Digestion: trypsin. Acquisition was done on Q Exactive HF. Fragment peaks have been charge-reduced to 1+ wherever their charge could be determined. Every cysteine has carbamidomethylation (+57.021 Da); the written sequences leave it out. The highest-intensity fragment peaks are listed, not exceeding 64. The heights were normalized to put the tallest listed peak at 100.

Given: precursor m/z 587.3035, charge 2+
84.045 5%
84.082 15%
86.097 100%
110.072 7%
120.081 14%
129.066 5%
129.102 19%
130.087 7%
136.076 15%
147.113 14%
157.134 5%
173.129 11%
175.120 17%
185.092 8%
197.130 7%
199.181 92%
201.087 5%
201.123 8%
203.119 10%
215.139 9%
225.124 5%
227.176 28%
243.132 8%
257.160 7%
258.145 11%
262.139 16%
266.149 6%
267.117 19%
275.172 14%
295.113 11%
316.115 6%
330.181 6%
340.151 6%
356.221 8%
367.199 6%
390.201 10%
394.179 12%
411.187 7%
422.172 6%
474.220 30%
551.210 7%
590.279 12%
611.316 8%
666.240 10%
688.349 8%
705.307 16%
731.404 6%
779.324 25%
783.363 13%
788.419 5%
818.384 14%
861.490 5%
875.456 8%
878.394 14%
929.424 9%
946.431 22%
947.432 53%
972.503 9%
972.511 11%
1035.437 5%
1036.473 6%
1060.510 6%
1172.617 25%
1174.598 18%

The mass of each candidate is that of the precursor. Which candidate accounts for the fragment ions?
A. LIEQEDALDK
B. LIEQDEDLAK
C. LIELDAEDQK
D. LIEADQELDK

C

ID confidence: near certain
Peak identities:
84.045	E-H2O immonium
84.082	K-NH3 immonium
86.097	L/I immonium
129.102	y1-H2O
130.087	y1-NH3
147.113	y1
199.181	a2
201.087	AE internal
215.139	IE-CO internal
225.124	IE-H2O internal
227.176	b2
243.132	IE internal
257.160	y2-H2O
258.145	y2-NH3
275.172	y2
316.115	DAE internal
356.221	b3
390.201	y3
474.220	y8^2
590.279	y5
705.307	y6
818.384	y7
929.424	y8-H2O
947.432	y8
1060.510	y9